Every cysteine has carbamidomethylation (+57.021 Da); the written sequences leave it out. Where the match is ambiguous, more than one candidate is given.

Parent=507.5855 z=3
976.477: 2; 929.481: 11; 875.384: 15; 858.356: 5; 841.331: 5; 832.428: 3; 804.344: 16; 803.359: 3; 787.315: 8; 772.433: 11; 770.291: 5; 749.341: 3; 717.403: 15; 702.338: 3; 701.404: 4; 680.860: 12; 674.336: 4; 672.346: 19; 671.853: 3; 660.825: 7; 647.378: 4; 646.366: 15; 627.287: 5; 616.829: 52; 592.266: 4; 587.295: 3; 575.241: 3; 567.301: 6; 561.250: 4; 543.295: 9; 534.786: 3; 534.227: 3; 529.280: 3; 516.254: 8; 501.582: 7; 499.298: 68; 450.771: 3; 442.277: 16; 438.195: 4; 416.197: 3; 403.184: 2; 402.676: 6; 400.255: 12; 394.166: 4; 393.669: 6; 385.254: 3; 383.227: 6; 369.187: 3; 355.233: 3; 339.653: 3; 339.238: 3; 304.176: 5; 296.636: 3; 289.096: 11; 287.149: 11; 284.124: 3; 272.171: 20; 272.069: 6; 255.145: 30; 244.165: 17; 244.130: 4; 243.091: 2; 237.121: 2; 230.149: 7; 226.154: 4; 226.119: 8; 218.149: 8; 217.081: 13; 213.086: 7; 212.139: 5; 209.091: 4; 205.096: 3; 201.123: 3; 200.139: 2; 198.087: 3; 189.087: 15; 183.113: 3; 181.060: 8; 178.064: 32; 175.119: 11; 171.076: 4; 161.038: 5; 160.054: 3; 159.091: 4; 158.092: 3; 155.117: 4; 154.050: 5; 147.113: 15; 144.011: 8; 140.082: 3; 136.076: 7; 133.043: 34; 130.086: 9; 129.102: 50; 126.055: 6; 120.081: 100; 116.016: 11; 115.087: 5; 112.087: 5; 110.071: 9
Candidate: CQFRPDAFGGLPR [confident]
Modified residues: only the fixed ones
Cleavages seen: 12 of 12
Protein: Carboxypeptidase N subunit 2 (CPN2, P22792)
Precursor neutral mass: 1519.735 Da
Assignments: 120.081 imm F, 499.298 y5, 616.829 y11++, 133.043 a1, 255.145 y2-NH3, 272.171 y2, 672.346 y12-NH3++, 804.344 b6, 442.277 y4, 646.366 y6, 717.403 y7, 875.384 b7, 680.860 y12++, 175.119 y1, 929.481 y9, 289.096 b2, 543.295 y10++, 516.254 internal FRPD, 787.315 b6-NH3, 213.086 internal PD, 501.582 prec-H2O+++, 402.676 b6++, 272.069 b2-NH3, 393.669 b6-H2O++, 858.356 b7-NH3, 112.087 imm R-NH3, 304.176 internal FR, 438.195 b7++, 592.266 b4, 394.166 b6-NH3++, 296.636 b4++, 385.254 y3, 205.096 internal FG, 832.428 y8, 671.853 y12-H2O++, 575.241 b4-NH3, 369.187 internal RPD, 158.092 y1-NH3, 284.124 internal PDA, 534.786 y10-NH3++

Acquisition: The material is from Homo sapiens. Sample details: material: urine; clinical group: healthy; extract: protein fraction (ultrafiltration retentate, digested); fraction: fraction 7-9; method: LC-MS/MS, Q Exactive. The peptide ions were fragmented by HCD.